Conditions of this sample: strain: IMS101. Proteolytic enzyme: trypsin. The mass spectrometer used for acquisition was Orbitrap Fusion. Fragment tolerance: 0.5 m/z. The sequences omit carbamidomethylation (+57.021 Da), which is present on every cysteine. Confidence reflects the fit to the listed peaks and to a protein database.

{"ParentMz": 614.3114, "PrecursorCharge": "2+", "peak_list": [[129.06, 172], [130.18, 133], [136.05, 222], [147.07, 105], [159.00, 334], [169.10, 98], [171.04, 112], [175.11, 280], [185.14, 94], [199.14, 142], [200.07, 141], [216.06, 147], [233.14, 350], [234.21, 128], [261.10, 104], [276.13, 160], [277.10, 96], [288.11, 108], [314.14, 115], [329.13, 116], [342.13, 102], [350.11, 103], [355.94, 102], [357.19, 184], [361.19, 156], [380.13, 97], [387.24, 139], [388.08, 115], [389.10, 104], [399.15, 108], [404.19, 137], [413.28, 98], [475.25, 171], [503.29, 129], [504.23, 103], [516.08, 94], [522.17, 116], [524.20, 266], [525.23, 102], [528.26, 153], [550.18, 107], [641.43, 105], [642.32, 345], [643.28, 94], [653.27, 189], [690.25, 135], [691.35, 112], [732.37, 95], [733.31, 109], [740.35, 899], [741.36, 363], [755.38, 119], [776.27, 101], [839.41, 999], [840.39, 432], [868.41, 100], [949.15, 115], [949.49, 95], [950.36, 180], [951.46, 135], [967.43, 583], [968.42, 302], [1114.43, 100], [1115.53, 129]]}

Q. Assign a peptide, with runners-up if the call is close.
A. LFQVSEYWR (secure)

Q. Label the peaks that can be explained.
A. 839.41 = y6, 740.35 = y5, 967.43 = y7, 840.39 = y6 isotope, 741.36 = y5 isotope, 233.14 = a2, 159.00 = W immonium, 968.42 = y7 isotope, 175.11 = y1, 524.20 = y3, 136.05 = Y immonium, 653.27 = y4, 361.19 = y2 or a3, 261.10 = b2, 525.23 = y3 isotope, 1114.43 = y8, 949.49 = y7-H2O